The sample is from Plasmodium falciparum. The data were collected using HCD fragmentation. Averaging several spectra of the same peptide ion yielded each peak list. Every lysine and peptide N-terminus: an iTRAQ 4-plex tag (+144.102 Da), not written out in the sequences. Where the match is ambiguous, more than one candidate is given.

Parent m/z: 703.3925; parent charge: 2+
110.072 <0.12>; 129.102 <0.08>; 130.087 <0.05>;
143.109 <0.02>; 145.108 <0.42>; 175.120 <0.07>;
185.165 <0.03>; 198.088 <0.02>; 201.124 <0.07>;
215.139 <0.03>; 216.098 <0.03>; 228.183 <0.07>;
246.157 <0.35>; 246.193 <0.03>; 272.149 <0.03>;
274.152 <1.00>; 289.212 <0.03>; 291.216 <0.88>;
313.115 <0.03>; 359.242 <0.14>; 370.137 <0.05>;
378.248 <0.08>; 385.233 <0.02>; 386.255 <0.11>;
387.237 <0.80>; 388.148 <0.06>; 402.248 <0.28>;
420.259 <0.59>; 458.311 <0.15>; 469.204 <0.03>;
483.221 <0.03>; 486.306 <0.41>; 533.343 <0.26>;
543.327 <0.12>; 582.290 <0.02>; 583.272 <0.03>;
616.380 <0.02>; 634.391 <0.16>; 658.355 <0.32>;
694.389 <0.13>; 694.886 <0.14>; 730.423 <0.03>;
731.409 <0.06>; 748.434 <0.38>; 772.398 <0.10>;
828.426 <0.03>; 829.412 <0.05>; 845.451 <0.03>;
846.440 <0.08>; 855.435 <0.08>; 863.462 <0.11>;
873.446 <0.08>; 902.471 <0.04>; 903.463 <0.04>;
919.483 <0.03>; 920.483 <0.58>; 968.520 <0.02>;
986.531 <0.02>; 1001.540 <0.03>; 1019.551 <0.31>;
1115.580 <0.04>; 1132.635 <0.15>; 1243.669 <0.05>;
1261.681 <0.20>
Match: EIVGDNTIEK [99%]
Molecular formula: C55[13C]6H104N14[15N]2O21
Monoisotopic mass: 1404.7704 Da
Share of listed intensity explained: 86%
Bonds covered: 9 of 9
Peak assignments: 274.152 = b1, 291.216 = y1, 387.237 = b2, 420.259 = y2, 920.483 = y7, 145.108 = cleaved tag, 486.306 = b3, 748.434 = y5, 246.157 = a1, 658.355 = b5, 1019.551 = y8, 402.248 = y2-H2O, 533.343 = y3, 634.391 = y4, 458.311 = a3, 1132.635 = y9, 694.886 = prec-NH3²⁺, 359.242 = a2, 694.389 = prec-H2O²⁺, 543.327 = b4, 863.462 = y6, 772.398 = b6, 873.446 = b7, 846.440 = y6-NH3, 855.435 = b7-H2O, 388.148 = internal GDNT, 731.409 = y5-NH3, 902.471 = y7-H2O, 903.463 = y7-NH3, 1115.580 = b9, 215.139 = internal TI, 730.423 = y5-H2O, 1001.540 = y8-H2O, 216.098 = internal NT, 845.451 = y6-H2O, 968.520 = b8-H2O, 616.380 = y4-H2O, 198.088 = internal NT-H2O, 986.531 = b8